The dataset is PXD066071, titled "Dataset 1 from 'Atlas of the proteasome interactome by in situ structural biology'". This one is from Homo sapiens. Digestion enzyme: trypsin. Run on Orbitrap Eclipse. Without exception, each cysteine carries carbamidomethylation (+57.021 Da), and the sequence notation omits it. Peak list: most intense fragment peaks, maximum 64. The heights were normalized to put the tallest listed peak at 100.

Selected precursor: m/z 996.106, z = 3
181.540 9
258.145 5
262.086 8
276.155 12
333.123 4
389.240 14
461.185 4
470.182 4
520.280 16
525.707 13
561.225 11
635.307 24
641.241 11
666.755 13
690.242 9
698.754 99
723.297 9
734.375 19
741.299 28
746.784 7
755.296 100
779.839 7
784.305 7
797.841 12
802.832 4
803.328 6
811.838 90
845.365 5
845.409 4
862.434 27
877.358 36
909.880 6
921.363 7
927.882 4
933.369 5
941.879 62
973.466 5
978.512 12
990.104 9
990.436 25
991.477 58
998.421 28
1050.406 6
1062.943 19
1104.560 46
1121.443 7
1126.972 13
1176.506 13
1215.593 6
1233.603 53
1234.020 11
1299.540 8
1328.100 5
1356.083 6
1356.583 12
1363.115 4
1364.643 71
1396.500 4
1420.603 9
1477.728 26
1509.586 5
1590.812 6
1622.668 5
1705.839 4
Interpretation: NM(+15.99)AHNAEHEACDLLMEIEQVDMLEK [confident]
Modifications: oxidation on M2 | Elemental formula: C122H196N34O45S4 | Intensity explained: 91% | Cleavages seen: 21 of 24 | Protein's organism: Homo sapiens | Neutral mass: 2985.296 Da | Cleavage: one end was not made by the enzyme
Matched peaks:
181.540 9 ?
258.145 5 y2-H2O+
262.086 8 b2+
276.155 12 y2+
333.123 4 b3+
389.240 14 y3+
461.185 4 b8++
470.182 4 b4+
520.280 16 y4+
525.707 13 b9++
561.225 11 b10++
635.307 24 y5+
641.241 11 b11++
666.755 13 ?
690.242 9 b12-NH3++
698.754 99 b12++
723.297 9 ?
734.375 19 y6+
741.299 28 ?
746.784 7 b13-NH3++
755.296 100 b13++
779.839 7 ?
784.305 7 b7+
797.841 12 ?
802.832 4 b14-H2O++
803.328 6 b14-NH3++
811.838 90 b14++
845.365 5 ?
845.409 4 y7-NH3+
862.434 27 y7+
877.358 36 b15++
909.880 6 ?
921.363 7 b8+
927.882 4 ?
933.369 5 b16-NH3++
941.879 62 b16++
973.466 5 y8-H2O+
978.512 12 ?
990.104 9 precursor-H2O+++
990.436 25 precursor-NH3+++
991.477 58 y8+
998.421 28 b17++
1050.406 6 b9+
1062.943 19 b18++
1104.560 46 y9+
1121.443 7 b10+
1126.972 13 b19++
1176.506 13 b20++
1215.593 6 y10-H2O+
1233.603 53 y10+
1234.020 11 b21++
1299.540 8 b22++
1328.100 5 ?
1356.083 6 b23++
1356.583 12 b23++ isotope
1363.115 4 y23++
1364.643 71 y11+
1396.500 4 b12+
1420.603 9 b24++
1477.728 26 y12+
1509.586 5 b13+
1590.812 6 y13+
1622.668 5 b14+
1705.839 4 y14+